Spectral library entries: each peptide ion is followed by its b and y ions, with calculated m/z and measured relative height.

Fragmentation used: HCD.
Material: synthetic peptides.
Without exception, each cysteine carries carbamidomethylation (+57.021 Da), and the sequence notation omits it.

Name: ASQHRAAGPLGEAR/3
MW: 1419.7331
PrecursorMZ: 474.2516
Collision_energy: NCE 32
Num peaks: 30
159.0764 10 b2
175.1190 14 y1
246.1561 50 y2
290.6512 15 b5 2+
321.6821 20 y6 2+
326.1697 18 b6 2+
350.1928 5 y7 2+
361.6883 9 b7 2+
375.1987 5 y3
390.1990 18 b8 2+
424.1939 2 b4
432.2201 64 y4
438.7254 9 b9 2+
495.2674 3 b10 2+
499.2805 26 y10 2+
523.7781 5 b11 2+
545.3042 37 y5
567.8100 100 y11 2+
580.2950 5 b5
588.2994 4 b12 2+
623.8180 14 b13 2+
631.8392 52 y12 2+
642.3569 18 y6
651.3322 4 b6
675.3553 33 y13 2+
699.3784 25 y7
722.3693 6 b7
770.4155 9 y8
779.3907 24 b8
841.4526 10 y9

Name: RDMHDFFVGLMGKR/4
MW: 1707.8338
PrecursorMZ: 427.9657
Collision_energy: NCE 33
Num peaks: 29
175.1190 35 y1
180.6213 3 y3 2+
246.1416 11 y4 2+
270.6210 12 b4 2+
272.1353 21 b2
302.6836 3 y5 2+
303.2139 5 y2
328.1345 98 b5 2+
331.1943 6 y6 2+
360.2354 80 y3
380.7285 3 y7 2+
401.6687 100 b6 2+
403.1758 20 b3
454.2628 2 y8 2+
475.2029 54 b7 2+
491.2759 75 y4
512.2480 2 b13 3+
524.7371 6 b8 2+
527.7969 1 y9 2+
540.2347 7 b4
553.2478 21 b9 2+
604.3599 11 y5
655.2617 26 b5
661.3814 35 y6
760.4498 9 y7
802.3301 16 b6
907.5182 3 y8
949.3985 8 b7
1105.4884 8 b9

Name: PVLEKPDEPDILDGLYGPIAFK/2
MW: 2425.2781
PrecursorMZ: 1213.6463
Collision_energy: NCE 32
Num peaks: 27
147.1128 10 y1
197.1284 100 b2
294.1812 24 y2
310.2125 69 b3
365.2183 30 y3
439.2551 92 b4
567.3501 41 b5
575.3552 32 y5
632.3766 53 y6
759.8879 7 b14 2+
779.4298 11 b7
795.4399 42 y7
816.4300 6 b15 2+
908.4724 33 b8
930.4749 11 y17 2+
965.5455 67 y9
994.5224 18 y18 2+
1080.5724 18 y10
1115.5857 6 y20 2+
1193.6565 16 y11
1233.6361 6 b11
1306.7406 15 y12
1421.7675 7 y13
1461.7472 10 b13
1518.8203 40 y14
1647.8628 13 y15
1859.9425 66 y17

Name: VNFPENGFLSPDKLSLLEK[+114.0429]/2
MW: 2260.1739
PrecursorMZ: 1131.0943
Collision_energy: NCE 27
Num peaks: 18
214.1186 28 b2
261.1557 46 y1
361.1870 14 b3
390.1983 35 y2
503.2824 31 y3
616.3665 7 y4
703.3985 17 y5
944.5775 9 y7
951.0044 100 y16 2+
1024.5386 40 y17 2+
1105.5312 11 b10
1156.6572 40 y9
1243.6892 42 y10
1356.7733 17 y11
1560.8632 9 y13
1803.9487 6 y15
1871.9902 8 b17
1901.0015 12 y16

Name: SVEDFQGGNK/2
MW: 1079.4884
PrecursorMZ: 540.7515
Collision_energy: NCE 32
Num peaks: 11
147.1128 2 y1
187.1077 46 b2
261.1557 5 y2
316.1503 4 b3
318.1772 7 y3
375.1987 34 y4
431.1772 3 b4
503.2572 12 y5
650.3256 25 y6
765.3526 35 y7
894.3952 100 y8

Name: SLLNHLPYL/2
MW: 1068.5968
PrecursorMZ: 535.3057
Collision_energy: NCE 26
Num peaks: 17
132.1019 71 y1
201.1234 56 b2
295.1652 30 y2
314.2074 5 b3
339.7003 7 b6 2+
388.2267 44 b7 2+
392.2180 43 y3
435.2476 8 y7 2+
469.7584 14 b8 2+
505.3021 8 y4
565.3093 14 b5
642.3610 8 y5
678.3933 100 b6
756.4039 22 y6
775.4461 27 b7
869.4880 76 y7
938.5094 97 b8

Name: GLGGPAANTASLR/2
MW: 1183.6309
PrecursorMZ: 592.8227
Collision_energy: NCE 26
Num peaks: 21
171.1128 12 b2
175.1190 5 y1
228.1343 6 b3
285.1557 20 b4
288.2030 3 y2
375.2350 10 y3
382.2085 1 b5
446.2722 11 y4
450.7485 100 y9 2+
453.2456 6 b6
479.2592 31 y10 2+
507.7700 35 y11 2+
524.2827 10 b7
547.3198 17 y5
564.3120 4 y12 2+
661.3628 57 y6
732.3999 46 y7
803.4370 17 y8
900.4897 57 y9
957.5112 9 y10
1014.5327 40 y11

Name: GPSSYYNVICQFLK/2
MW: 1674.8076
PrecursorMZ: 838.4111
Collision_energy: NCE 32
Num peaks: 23
147.1128 23 y1
155.0815 49 b2
242.1135 34 b3
260.1969 19 y2
329.1456 12 b4
407.2653 27 y3
492.2089 9 b5
535.3239 22 y4
655.2722 5 b6
695.3545 87 y5
769.3151 3 b7
808.4386 91 y6
809.9003 5 y13 2+
868.3835 6 b8
907.5070 43 y7
981.4677 6 b9
1021.5499 80 y8
1141.4983 1 b10
1184.6133 100 y9
1269.5569 2 b11
1347.6765 35 y10
1434.7086 25 y11
1521.7406 23 y12

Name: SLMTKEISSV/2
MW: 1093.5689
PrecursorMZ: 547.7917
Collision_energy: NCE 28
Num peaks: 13
118.0863 22 y1
201.1234 65 b2
205.1183 39 y2
292.1503 11 y3
332.1638 8 b3
433.2115 7 b4
662.3719 18 y6
690.3491 21 b6
763.4196 48 y7
803.4332 20 b7
890.4652 15 b8
894.4601 100 y8
977.4972 15 b9

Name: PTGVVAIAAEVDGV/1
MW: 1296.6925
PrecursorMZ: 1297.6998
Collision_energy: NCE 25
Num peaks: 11
355.1976 20 b4
454.2660 36 b5
525.3031 68 b6
638.3872 92 b7
709.4243 61 b8
773.4039 22 y8
780.4614 45 b9
844.4411 18 y9
909.5040 100 b10
1008.5724 79 b11
1123.5994 45 b12

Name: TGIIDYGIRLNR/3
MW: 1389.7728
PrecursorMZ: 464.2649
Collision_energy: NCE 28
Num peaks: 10
159.0764 7 b2
175.1190 2 y1
272.1605 6 b3
364.7299 1 y6 2+
446.2616 30 y7 2+
503.7751 34 y8 2+
551.8164 2 b10 2+
560.3171 100 y9 2+
616.8591 32 y10 2+
645.3699 43 y11 2+